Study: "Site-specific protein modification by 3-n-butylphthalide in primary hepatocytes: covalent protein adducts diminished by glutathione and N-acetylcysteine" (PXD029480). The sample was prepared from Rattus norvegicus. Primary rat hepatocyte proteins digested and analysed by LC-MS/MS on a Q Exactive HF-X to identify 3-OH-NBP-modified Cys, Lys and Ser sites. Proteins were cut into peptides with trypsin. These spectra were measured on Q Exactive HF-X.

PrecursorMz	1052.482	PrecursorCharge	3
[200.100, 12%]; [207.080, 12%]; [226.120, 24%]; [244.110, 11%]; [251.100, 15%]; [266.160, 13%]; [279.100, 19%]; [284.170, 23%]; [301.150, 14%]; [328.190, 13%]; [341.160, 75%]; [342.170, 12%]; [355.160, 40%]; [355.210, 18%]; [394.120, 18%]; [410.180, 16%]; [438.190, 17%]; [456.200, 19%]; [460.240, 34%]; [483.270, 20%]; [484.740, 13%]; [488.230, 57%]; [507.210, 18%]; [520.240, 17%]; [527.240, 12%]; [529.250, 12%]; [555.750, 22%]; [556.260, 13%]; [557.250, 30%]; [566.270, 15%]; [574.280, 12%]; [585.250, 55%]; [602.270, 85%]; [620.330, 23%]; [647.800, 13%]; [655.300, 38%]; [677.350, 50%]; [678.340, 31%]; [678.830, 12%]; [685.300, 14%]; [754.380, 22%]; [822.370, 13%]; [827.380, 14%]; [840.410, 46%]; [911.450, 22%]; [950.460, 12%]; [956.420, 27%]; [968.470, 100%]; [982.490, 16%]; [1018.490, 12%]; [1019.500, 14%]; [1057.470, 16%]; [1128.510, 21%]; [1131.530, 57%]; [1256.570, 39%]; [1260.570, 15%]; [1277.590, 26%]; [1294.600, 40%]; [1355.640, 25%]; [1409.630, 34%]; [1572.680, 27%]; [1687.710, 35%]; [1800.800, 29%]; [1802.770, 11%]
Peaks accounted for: 284.170 -> y(2) +HK, 355.210 -> y(3) +A, 483.270 -> y(4) +Q, 620.330 -> y(5) +H, 677.350 -> y(6) +G, 840.410 -> y(7) +Y, 911.450 -> y(8) +A, 968.470 -> y(9) +G, 484.740 -> y(9)^2, 1131.530 -> y(10) +Y, 566.270 -> y(10)^2, 1294.600 -> y(11) +Y, 647.800 -> y(11)^2, 1409.630 -> y(12) +D, 1572.680 -> y(13) +Y, 1687.710 -> y(14) +D, 1800.800 -> y(15) +L, 1277.590 -> y(22)^2, 341.160 -> b(3) +PGW, 488.230 -> b(4) +F, 602.270 -> b(5) +N, 827.380 -> b(7) +PQ, 956.420 -> b(8) +E, 1057.470 -> b(9) +T, 1128.510 -> b(10) +A, 1256.570 -> b(11) +Q, 1355.640 -> b(12) +V, 266.160 -> y(2)-18, 585.250 -> b(5)-17, 574.280 -> a(5), 226.120 -> internal PQ, 244.110 -> internal GW, 279.100 -> internal DY, 301.150 -> internal TAQ, 355.160 -> internal PQE, 507.210 -> internal LDYD, 655.300 -> internal PQETAQ
Possible sequences:
1. PGWFNPQETAQVLDYDYYGAYGHQAHK (prob. 0.99)
Monoisotopic mass: 3154.4209 Da; Bonds covered: 22 of 26; Protein: Sarcosine dehydrogenase, mitochondrial (Sardh, Q64380); Location: 509-535; Precursor neutral mass: 3154.424 Da; Order not fixed by the main ion series: P1-W3, P6-Q7, H26-K27